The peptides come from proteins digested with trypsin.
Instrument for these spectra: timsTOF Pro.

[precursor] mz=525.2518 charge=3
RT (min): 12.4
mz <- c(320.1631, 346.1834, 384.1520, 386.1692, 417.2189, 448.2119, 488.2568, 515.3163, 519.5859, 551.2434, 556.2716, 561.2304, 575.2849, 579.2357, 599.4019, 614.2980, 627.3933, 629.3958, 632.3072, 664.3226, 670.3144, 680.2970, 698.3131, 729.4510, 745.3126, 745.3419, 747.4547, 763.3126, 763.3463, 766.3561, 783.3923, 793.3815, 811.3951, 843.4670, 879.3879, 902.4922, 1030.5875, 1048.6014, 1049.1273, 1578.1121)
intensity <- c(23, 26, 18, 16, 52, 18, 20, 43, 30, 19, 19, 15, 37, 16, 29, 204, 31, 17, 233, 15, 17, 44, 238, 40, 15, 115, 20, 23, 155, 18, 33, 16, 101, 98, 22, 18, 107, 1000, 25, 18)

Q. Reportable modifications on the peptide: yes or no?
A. No modification to report.

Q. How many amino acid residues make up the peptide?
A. Residue count: 15.

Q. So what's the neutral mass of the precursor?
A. Multiplying (m/z − 1.00728) by 3 gives a neutral mass of 1572.734 Da.

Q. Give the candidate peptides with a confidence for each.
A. FKGDSYIMGSAANGR 99%

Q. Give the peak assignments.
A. 346.1834 is y3+; 417.2189 is y4+; 448.2119 is b4+; 488.2568 is y5+; 575.2849 is y6+; 614.2980 is y7-H2O+; 632.3072 is y7+; 670.3144 is a6+; 680.2970 is b6-H2O+; 698.3131 is b6+; 745.3419 is y8-H2O+; 763.3463 is y8+; 793.3815 is b7-H2O+; 811.3951 is b7+